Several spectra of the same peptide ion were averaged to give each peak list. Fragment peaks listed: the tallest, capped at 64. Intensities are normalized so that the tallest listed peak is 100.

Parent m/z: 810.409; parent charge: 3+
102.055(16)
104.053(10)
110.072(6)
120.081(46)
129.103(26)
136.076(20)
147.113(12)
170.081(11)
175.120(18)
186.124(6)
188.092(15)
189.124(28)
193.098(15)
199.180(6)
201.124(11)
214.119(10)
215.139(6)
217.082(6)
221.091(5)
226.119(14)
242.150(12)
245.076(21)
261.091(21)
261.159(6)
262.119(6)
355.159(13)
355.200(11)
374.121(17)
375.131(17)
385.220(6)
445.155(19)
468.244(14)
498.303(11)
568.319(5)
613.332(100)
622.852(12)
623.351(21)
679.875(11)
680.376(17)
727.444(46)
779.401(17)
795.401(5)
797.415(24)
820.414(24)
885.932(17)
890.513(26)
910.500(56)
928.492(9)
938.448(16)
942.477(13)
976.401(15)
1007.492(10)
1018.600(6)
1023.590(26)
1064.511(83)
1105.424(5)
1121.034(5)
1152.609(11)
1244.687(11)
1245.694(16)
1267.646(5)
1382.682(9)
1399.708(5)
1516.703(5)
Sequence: RVEIDPSLLEDDKEMLEDLVA (prob. 99%)
Modified residues: none | Formula: C104H173N25O39S | Protein: Nucleoid-associated protein YbaB (ybaB, P0A8B5) | Location: 54-74 | Order not fixed by the main ion series: R1-E3, P6-S7, E10-D11, K13-E14, E17-D18, V20-A21
Fragment ions: {"imm. E": 102.055, "imm. M": 104.053, "b2-NH3++": 120.081, "y2": 189.124, "SL internal": 201.124, "ED-CO internal": 217.082, "ED internal": 245.076, "EM internal": 261.091, "b3": 385.220, "b4": 498.303, "b5": 613.332, "b7-H2O": 779.401, "b7": 797.415, "b14++": 820.414, "b15++": 885.932, "b8": 910.500, "b16++": 942.477, "b9": 1023.590, "b18++": 1064.511, "b11": 1267.646, "b12": 1382.682}

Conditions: The sample comes from Escherichia coli. Fragmentation: HCD.